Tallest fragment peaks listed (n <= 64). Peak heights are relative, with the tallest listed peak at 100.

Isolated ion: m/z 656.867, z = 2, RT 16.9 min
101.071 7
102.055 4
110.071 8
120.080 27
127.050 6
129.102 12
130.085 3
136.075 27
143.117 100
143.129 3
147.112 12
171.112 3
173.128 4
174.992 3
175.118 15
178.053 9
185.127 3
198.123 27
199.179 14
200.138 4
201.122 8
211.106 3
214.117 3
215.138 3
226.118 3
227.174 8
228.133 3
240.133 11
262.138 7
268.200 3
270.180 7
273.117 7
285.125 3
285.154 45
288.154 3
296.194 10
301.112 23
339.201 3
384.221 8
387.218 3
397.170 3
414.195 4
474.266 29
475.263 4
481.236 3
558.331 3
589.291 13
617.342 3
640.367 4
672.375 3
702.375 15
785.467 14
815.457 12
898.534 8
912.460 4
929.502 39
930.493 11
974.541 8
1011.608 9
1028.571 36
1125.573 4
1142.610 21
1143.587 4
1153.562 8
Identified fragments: y_1 at 175.118, y_4 at 474.266, y_5 at 589.291, y_6 at 702.375, y_7 at 815.457, y_8 at 929.502, y_9 at 1028.571, y_10 at 1142.610, b_1 at 171.112, b_2 at 285.154, b_3 at 384.221, b_4-NH3 at 481.236, a_1 at 143.117, int. LI-CO at 199.179, int. NL-CO at 200.138, int. NV at 214.117, int. LI at 227.174, int. NL at 228.133, imm(E) at 102.055
Best candidate: (+57.02)-INVNLIDLGER (moderate)
Neutral mass: 1311.719 Da

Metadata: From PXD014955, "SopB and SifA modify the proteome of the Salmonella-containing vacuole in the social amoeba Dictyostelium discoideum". The study's record names Dictyostelium discoideum and Salmonella enterica subsp. enterica serovar Typhimurium str. 14028S. The proteins underwent trypsin digestion. The fragmentation method was HCD, and the measurements were made on Q Exactive.